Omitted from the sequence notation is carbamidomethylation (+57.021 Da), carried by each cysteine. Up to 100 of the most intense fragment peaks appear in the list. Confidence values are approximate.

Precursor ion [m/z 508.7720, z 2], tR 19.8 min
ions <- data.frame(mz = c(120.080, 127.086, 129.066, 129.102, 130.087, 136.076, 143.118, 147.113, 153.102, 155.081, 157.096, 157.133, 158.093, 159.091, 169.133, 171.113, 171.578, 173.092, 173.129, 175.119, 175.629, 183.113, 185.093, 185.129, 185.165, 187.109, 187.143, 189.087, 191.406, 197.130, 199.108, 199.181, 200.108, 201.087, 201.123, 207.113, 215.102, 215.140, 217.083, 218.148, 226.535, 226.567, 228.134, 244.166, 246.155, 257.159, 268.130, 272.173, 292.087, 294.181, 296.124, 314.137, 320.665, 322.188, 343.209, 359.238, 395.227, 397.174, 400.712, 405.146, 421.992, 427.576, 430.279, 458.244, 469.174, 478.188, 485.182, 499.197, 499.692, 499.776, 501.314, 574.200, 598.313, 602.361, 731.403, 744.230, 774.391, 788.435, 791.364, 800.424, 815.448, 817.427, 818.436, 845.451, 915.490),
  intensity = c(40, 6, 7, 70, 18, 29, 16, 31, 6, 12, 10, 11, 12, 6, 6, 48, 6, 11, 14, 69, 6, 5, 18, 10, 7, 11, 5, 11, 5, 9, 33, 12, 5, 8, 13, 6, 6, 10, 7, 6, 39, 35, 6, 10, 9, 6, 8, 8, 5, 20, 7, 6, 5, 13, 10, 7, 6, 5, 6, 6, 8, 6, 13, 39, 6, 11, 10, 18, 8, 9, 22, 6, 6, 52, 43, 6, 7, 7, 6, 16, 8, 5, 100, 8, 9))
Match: TPSETAALAR
Confidence: 0.99
Mods: none | Calculated monoisotopic mass: 1015.5298 Da | Mass error: -0.4 ppm | Matched intensity: 40% | Bonds covered: 9 of 9 | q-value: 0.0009
Assignments: 158.093 [y1-NH3], 171.113 [a2], 175.119 [y1], 199.108 [b2], 246.155 [y2], 268.130 [b3-H2O], 296.124 [int PSE-H2O], 314.137 [int PSE], 359.238 [y3], 397.174 [b4-H2O], 400.712 [y8-H2O++], 430.279 [y4], 458.244 [y9++], 501.314 [y5], 602.361 [y6], 731.403 [y7], 800.424 [y8-H2O], 818.436 [y8], 915.490 [y9]

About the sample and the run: Sample details: material: tomb wall material. The proteins underwent trypsin digestion. Run on Orbitrap Exploris 480, fragmented with HCD.